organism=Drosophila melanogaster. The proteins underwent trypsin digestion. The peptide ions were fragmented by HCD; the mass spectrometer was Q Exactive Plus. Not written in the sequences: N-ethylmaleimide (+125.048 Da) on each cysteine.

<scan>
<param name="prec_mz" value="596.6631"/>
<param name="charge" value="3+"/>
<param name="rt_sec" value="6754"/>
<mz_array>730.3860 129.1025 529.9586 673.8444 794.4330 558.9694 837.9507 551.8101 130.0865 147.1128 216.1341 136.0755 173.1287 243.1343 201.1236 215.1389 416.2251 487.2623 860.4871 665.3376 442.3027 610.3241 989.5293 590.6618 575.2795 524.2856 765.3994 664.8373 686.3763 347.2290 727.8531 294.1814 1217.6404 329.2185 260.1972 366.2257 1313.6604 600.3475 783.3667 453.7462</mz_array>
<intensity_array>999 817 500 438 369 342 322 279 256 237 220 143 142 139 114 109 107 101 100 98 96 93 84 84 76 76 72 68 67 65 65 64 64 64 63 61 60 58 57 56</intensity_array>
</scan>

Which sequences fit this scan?
* LSKIEDLEEERVSLK - 99%

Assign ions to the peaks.
129.1025 (y1-H2O), 130.0865 (y1-NH3), 147.1128 (y1), 173.1287 (a2), 201.1236 (b2), 215.1389 (y4-NH3 2+), 216.1341 (int(SK)), 243.1343 (int(IE)), 260.1972 (y2), 329.2185 (b3), 347.2290 (y3), 366.2257 (y6 2+), 442.3027 (b4), 487.2623 (y12 3+), 529.9586 (y13 3+), 551.8101 (y9 2+), 558.9694 (y14 3+), 590.6618 (precursor-H2O 3+), 664.8373 (y11-H2O 2+), 665.3376 (y11-NH3 2+), 673.8444 (y11 2+), 686.3763 (b6), 730.3860 (y12 2+), 794.4330 (y13 2+), 837.9507 (y14 2+), 860.4871 (y7), 989.5293 (y8), 1217.6404 (y10)